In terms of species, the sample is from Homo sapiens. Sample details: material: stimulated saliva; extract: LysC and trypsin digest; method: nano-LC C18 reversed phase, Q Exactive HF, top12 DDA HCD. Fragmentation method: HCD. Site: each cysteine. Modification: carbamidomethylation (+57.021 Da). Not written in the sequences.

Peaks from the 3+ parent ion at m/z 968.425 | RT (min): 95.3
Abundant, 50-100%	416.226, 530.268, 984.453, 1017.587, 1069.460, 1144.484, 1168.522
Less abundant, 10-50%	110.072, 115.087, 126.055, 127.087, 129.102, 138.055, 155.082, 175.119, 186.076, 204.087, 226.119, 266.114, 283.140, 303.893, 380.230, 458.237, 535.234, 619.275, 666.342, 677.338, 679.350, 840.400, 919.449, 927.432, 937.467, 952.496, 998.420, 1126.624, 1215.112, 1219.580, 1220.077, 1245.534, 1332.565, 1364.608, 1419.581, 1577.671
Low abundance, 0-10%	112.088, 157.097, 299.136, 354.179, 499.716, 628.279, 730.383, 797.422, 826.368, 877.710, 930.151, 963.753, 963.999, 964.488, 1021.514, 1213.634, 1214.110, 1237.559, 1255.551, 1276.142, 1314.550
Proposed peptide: AVINHMCGN(+0.98)AVSAGTSSTCGSYFNPGSR
Confidence in the match: 98%
Close rivals: none close
PTMs: deamidation on N9
Elemental formula: C118H183N37O43S3
Calculated mass: 2902.2433 Da
Explained intensity: 56%
Measured neutral mass: 2902.253 Da
Order taken from the database: A1-M6, G8-N9, G14-T15, P25-S27
Matched peaks:
175.119 y(1)
416.226 y(4)
530.268 y(5)
677.338 y(6)
840.400 y(7)
927.432 y(8)
984.453 y(9)
1144.484 y(10)
1245.534 y(11)
1332.565 y(12)
1419.581 y(13)
1577.671 y(15)
666.342 b(6)
826.368 b(7)
998.420 b(9)
499.716 b(9) 2+
1069.460 b(10)
535.234 b(10) 2+
1168.522 b(11)
1255.551 b(12)
628.279 b(12) 2+
1314.550 y(12)-H2O
380.230 b(4)-H2O
1237.559 b(12)-H2O
619.275 b(12)-H2O 2+
127.087 internal PG-CO
155.082 internal PG
110.072 imm H
112.088 imm R-NH3